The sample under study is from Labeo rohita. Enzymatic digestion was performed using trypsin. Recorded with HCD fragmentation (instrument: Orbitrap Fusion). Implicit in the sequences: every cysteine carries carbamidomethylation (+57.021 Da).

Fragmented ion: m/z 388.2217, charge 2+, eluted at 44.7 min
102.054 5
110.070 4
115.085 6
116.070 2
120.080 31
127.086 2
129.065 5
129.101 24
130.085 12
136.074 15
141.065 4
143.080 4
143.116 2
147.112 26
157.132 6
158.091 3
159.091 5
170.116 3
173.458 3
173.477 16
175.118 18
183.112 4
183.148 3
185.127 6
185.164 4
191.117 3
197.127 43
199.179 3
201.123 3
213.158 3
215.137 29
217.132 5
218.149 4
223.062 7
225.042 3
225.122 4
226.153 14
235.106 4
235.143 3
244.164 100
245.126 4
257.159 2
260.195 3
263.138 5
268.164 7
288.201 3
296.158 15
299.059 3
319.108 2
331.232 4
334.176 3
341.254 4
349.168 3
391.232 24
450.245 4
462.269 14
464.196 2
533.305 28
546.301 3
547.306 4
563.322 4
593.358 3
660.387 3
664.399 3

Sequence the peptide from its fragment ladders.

The precursor ion (m/z 388.2217, charge 2+) has a neutral mass of 774.429 Da.

From a start of water plus a proton (19.018), the y ions read from the C-terminal end:
y1 147.112: +128.094 = K
y2 244.164: +97.052 = P
y3 391.232: +147.068 = F
y4 462.269: +71.037 = A
y5 533.305: +71.036 = A
Difference between MH+ and the last y ion: 242.13 = a gap that could be E + L/I, or K + N

Partial sequence: <gap 242.13>AAFPK.

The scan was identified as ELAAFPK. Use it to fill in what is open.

- EL: calculated 242.127, observed 242.13
The whole peptide comes to 774.428 Da, against 774.429 measured.

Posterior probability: 0.98
Identified fragments: 244.16 -> y2; 120.08 -> immonium F; 215.14 -> a2; 533.31 -> y5; 147.11 -> y1; 391.23 -> y3; 129.10 -> y1-18; 296.16 -> b3-18; 226.15 -> y2-18; 462.27 -> y4; 130.09 -> y1-17; 157.13 -> internal LA-28; 185.13 -> internal LA; 115.09 -> internal AA-28; 102.05 -> a1; 217.13 -> internal FP-28; 143.08 -> internal AA; 245.13 -> internal FP; 225.12 -> b2-18